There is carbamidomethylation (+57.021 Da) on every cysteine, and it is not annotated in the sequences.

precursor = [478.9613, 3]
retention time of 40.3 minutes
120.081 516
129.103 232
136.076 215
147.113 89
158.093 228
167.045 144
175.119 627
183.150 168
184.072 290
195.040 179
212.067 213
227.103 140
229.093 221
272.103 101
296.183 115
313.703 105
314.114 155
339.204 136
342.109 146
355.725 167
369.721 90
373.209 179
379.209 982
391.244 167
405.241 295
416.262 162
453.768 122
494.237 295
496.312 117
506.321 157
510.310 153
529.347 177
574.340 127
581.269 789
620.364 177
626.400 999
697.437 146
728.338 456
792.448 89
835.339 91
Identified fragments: 158.093 y1-NH3+; 175.119 y1+; 296.183 b2-NH3+; 313.703 y5++; 339.204 int(PIQ); 369.721 b6++; 405.241 b7++; 416.262 y3+; 453.768 b8++; 506.321 b4-NH3+; 510.310 b9++; 529.347 y4+; 574.340 b10++; 620.364 b5-NH3+; 626.400 y5+; 697.437 y6+; 792.448 b7-NH3+
Proposed peptide: RRPLNTAPIQLR - high, 99%
Modified residues: none | Elemental formula: C62H111N23O16 | Explained intensity: 39% | Bonds covered: 6 of 11 | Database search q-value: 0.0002 | Protein: Advanced glycosylation end product-specific receptor (Ager, Q62151) | Protein's organism: Mus musculus | Observed mass: 1433.862 Da | Residues the ladder does not order: R1-T6
Looks chimeric with: NNFSDGFR, charge 2, m/z 478.72; its peaks: 229.093 b2+; 379.209 y3+; 494.237 y4+; 581.269 y5+; 728.338 y6+

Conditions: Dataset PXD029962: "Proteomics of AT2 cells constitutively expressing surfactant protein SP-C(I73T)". Sample from Mus musculus. AT2 cells isolated, proteins extracted by MPLEx, reduced, alkylated, trypsin digested, C18 desalted; nanoLC (70 cm C18) on Q Exactive HF-X, data-dependent HCD, label-free. The peptides result from digestion with trypsin. Fragmentation method: HCD.